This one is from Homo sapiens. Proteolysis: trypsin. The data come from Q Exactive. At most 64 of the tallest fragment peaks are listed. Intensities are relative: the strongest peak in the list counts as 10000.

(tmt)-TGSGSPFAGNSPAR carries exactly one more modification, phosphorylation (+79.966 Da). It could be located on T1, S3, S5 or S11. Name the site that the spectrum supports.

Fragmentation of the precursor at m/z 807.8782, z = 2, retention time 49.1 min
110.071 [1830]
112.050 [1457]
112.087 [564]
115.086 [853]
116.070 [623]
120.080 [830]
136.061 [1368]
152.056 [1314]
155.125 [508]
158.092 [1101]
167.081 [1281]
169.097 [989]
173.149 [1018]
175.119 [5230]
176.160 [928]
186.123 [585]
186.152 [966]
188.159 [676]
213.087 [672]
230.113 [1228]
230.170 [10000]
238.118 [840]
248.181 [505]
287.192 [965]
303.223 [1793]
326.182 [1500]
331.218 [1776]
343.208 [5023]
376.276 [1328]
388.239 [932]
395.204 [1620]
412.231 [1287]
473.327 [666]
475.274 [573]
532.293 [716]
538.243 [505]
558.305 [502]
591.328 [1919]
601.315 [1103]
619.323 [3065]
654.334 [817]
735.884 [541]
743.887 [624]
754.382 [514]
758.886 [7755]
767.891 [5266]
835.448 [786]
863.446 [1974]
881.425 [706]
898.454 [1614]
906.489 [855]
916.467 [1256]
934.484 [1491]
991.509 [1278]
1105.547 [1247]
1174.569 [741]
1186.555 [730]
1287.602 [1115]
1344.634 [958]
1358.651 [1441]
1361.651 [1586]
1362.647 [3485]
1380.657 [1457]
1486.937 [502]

The modification is on S11: (tmt)-TGSGSPFAGNS(ph)PAR. On the basis of b5 at 619.323, b7 at 863.446 and b8 at 934.484, the site that fits is S11, not S5. b5 at 619.323, b7 at 863.446 and b8 at 934.484 can be matched with the modification on S11, but not with it on S3. The modification must be on S11, not on T1, to fit b1 at 331.218, b5 at 619.323 and b7 at 863.446.

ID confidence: 0.99
Fragment ions: 175.119 y1, 343.208 y3, 331.218 b1, 388.239 b2, 475.274 b3, 532.293 b4, 619.323 b5, 863.446 b7, 934.484 b8, 991.509 b9, 1105.547 b10, 158.092 y1-NH3, 326.182 y3-NH3, 412.231 y4-H3PO4, 654.334 y7-H3PO4, 898.454 y9-H3PO4, 1186.555 y13-H3PO4, 601.315 b5-H2O, 916.467 b8-H2O, 1174.569 b11-H3PO4, 303.223 a1, 591.328 a5, 835.448 a7, 906.489 a8, 758.886 precursor-H3PO4++, 169.097 internal-PA, 112.087 Imm-R-NH3, 120.080 Imm-F, 230.170 intact tag